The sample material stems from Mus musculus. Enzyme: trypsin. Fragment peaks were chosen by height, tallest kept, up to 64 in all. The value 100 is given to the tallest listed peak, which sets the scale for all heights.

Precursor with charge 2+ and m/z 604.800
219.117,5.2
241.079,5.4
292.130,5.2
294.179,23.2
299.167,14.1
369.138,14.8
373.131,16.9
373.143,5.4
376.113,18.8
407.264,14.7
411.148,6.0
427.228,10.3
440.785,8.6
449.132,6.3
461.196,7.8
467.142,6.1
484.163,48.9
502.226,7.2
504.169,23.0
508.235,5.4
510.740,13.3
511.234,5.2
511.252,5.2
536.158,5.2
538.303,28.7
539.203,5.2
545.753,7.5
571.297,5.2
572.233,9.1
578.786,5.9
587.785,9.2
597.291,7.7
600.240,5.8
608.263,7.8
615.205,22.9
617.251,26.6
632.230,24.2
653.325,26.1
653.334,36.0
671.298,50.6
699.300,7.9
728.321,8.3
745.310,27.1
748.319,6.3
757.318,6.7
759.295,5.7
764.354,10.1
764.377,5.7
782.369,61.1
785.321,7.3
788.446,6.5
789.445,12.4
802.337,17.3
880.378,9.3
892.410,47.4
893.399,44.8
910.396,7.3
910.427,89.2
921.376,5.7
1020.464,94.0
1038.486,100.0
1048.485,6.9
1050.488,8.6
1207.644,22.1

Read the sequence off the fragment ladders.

For the precursor at m/z 604.800 in charge state 2+, the neutral mass is 1207.585 Da.

For the y series, read from the C-terminus and start from water plus a proton (19.018):
y2 294.179: +275.161 = a gap, perhaps F + K
y3 407.264: +113.085 = L/I
y4 538.303: +131.039 = M
y5 653.334: +115.031 = D
y6 782.369: +129.035 = E
y7 910.427: +128.058 = Q
y8 1038.486: +128.059 = Q
From the end of the y ladder to the whole peptide (MH+): 170.11 = L/I with the terminal +57.02

The b series goes from the N-terminus, and its starting value is a proton (1.007):
b? 299.167: +298.160 = an unresolved gap
b? 427.228: +128.061 = Q
b? 671.298: +244.070 = a gap, perhaps D + E, or M(+15.99) + P
b? 802.337: +131.039 = M
How far from the last b ion to MH+ minus water? 388.25 = an unresolved gap

So far the sequence reads (+57.02)-LQQEDML{275.161}, with masses in place of the unread parts. L is written for L/I.

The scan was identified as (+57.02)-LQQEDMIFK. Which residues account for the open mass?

- FK: calculated 275.163, observed 275.161
Whole peptide: calculated 1207.591 Da, measured 1207.585.

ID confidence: strong, 90%
Fragment annotation: 294.179 y2, 299.167 b2, 373.131 int QED, 376.113 int EDM, 407.264 y3, 427.228 b3, 510.740 y8-H2O^2, 511.234 y8-NH3^2, 538.303 y4, 653.334 y5, 671.298 b5, 764.354 y6-H2O, 782.369 y6, 802.337 b6, 892.410 y7-H2O, 893.399 y7-NH3, 910.427 y7, 1020.464 y8-H2O, 1038.486 y8